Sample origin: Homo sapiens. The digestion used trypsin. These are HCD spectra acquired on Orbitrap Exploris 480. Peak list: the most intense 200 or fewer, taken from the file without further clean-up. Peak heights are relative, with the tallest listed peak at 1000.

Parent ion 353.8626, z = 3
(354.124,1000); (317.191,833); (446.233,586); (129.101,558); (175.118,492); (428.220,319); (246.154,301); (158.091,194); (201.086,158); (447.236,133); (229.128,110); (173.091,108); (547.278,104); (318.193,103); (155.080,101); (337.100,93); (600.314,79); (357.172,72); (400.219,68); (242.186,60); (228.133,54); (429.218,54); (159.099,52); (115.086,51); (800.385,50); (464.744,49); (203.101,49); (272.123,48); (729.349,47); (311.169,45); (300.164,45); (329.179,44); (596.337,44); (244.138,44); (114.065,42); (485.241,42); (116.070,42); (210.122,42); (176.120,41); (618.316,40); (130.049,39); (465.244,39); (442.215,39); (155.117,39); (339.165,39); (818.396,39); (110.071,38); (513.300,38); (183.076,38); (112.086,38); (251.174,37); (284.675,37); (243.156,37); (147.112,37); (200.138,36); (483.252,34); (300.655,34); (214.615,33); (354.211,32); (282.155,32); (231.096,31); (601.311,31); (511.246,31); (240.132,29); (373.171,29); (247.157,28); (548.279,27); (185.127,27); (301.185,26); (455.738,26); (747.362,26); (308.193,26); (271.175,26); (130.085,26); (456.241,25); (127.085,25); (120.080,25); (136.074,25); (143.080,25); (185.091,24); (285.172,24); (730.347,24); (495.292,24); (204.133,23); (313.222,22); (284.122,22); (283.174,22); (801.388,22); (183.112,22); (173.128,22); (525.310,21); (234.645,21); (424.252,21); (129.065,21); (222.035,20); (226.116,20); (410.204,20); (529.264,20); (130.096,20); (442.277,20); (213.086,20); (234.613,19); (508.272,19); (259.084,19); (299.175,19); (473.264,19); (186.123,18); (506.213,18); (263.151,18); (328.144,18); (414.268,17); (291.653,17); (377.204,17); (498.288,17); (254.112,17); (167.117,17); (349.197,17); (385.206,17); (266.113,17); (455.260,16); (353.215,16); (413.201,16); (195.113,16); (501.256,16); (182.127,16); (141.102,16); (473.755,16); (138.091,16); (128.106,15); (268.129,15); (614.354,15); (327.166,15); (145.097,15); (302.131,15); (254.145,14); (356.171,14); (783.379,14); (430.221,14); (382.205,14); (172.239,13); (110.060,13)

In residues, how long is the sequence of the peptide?
The peptide is 10 residues long.

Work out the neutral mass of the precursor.
1058.566 Da [(m/z − 1.00728) × 3].

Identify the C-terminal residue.
Arginine, written R.

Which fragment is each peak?
y_1 +R: 175.118
y_2 +A: 246.154
y_3 +A: 317.191
y_3^2+: 159.099
y_4 +E: 446.233
y_5 +T: 547.278
y_6 +A: 618.316
y_7 +E: 747.362
y_8 +A: 818.396
b_2 +LK: 242.186
b_3 +A: 313.222
b_5 +EA: 513.300
y_1-NH3: 158.091
y_2-NH3: 229.128
y_3-NH3: 300.164
y_4-H2O: 428.220
y_4-H2O^2+: 214.615
y_6-H2O^2+: 300.655
y_7-H2O: 729.349
y_8-H2O: 800.385
y_9-H2O^2+: 464.744
b_4-H2O: 424.252
b_5-H2O: 495.292
b_6-H2O: 596.337
internal AA-CO: 115.086
internal AA: 143.080
internal AT-CO: 145.097
internal AT-H2O: 155.080
internal AT: 173.091
internal AE-H2O: 183.076
internal KA: 200.138
internal AE: 201.086
internal TE-CO: 203.101
internal TE-H2O: 213.086
internal TE: 231.096
internal AEA-H2O: 254.112
internal AEA: 272.123
internal EAT-H2O: 284.122
internal EAT: 302.131
internal KAE-H2O: 311.169
internal KAE: 329.179
internal AEAT: 373.171
internal KAEA: 400.219
immonium R-NH3: 112.086
y_1 M+1: 176.120
y_2 M+1: 247.157
y_3 M+1: 318.193
y_4 M+1: 447.236
y_9-H2O^2+ M+1: 465.244
y_5 M+1: 548.279
y_7-H2O M+1: 730.347
y_8-H2O M+1: 801.388

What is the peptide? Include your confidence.
  LKAEATEAAR	0.99

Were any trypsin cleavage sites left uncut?
n = 1; after K2.

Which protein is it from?
Plectin (PLEC, Q15149), residues 2349 to 2358.

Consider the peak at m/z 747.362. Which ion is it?
The ion y_7 gives the peak at m/z 747.362; it corresponds to the last 7 residues (EATEAAR), charge 1+.